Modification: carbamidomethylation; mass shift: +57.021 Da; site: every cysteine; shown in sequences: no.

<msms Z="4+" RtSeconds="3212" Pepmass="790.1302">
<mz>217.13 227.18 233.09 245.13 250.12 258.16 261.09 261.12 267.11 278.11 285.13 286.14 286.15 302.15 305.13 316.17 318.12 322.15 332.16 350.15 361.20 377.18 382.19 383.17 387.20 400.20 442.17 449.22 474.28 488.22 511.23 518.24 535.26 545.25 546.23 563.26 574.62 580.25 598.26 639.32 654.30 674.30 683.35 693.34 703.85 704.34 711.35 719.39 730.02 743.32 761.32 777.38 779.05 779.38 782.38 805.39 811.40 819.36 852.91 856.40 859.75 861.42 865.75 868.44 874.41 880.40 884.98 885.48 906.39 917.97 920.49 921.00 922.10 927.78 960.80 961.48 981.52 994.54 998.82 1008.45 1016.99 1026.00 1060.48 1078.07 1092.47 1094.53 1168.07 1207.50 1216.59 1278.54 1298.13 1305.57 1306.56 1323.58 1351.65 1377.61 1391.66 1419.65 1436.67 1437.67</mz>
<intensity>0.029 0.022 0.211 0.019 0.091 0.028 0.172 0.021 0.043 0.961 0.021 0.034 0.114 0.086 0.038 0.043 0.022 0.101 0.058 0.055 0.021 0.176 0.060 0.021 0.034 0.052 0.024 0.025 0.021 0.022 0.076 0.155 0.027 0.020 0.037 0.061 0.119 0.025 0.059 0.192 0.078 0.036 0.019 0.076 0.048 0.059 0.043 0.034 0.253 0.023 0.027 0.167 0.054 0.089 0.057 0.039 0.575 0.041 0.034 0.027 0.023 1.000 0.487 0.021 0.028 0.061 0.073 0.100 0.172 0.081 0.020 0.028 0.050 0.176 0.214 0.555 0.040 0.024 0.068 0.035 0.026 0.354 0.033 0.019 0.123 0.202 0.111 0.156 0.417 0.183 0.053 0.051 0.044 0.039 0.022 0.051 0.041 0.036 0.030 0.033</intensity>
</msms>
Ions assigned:
mz,ion
654.30,y5
880.40,y7 +PE
1008.45,y8 +Q
639.32,y10 2+ +LR
703.85,y11 2+ +E
777.38,y12 2+ +F
861.42,y14 2+ +PA
574.62,y14 3+
917.97,y15 2+ +I
961.48,y16 2+ +S
1026.00,y17 2+ +E
1094.53,y18 2+ +H
730.02,y18 3+
1168.07,y19 2+ +F
779.05,y19 3+
1216.59,y20 2+ +P
811.40,y20 3+
1298.13,y21 2+ +Y
865.75,y21 3+
927.78,y22 3+ +W
960.80,y23 3+ +V
998.82,y24 3+ +N
278.11,b2 +YN
377.18,b3 +V
563.26,b4 +W
1323.58,b10
1436.67,b11 +I
318.12,y2-NH3
580.25,y4-NH3
383.17,y6-H2O 2+
852.91,y14-NH3 2+
1016.99,y17-H2O 2+
261.09,b2-NH3
545.25,b4-H2O
546.23,b4-NH3
1305.57,b10-H2O
1306.56,b10-NH3
1419.65,b11-NH3
250.12,a2
535.26,a4
217.13,int PF-CO
245.13,int PF
258.16,int VW-CO
261.12,int YP
267.11,int HE
285.13,int FH
286.15,int VW
316.17,int PAF
322.15,int WY-CO
350.15,int WY
382.19,int PFH
400.20,int NVW
449.22,int VWY
511.23,int PFHE
598.26,int PFHES
711.35,int PFHESI
704.34,y11 2+ M+1
779.38,y19 3+ M+1
1437.67,b11 M+1
Best hit: YNVWYPFHESIPAFELRQPEGYVCR 0.99
Modified residues: only the fixed ones; Elemental formula: C148H205N37O39S; Matched intensity: 78%; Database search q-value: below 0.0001; Protein: Uncharacterized protein (PHG367, Q7WWX5); Protein positions: 100-124; Protein's organism: Cupriavidus necator; Precursor neutral mass: 3156.492 Da; Order not fixed by the main ion series: P12-A13, L16-R17, P19-E20, G21-R25

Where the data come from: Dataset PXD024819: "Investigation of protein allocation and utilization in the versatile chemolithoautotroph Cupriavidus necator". This sample is of Cupriavidus necator H16 origin. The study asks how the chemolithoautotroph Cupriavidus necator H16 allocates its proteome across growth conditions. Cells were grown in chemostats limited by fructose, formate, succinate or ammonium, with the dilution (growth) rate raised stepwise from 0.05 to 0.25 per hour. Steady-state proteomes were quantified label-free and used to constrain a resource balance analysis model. Proteins were subjected to digestion with trypsin. Instrument: Q Exactive HF, HCD.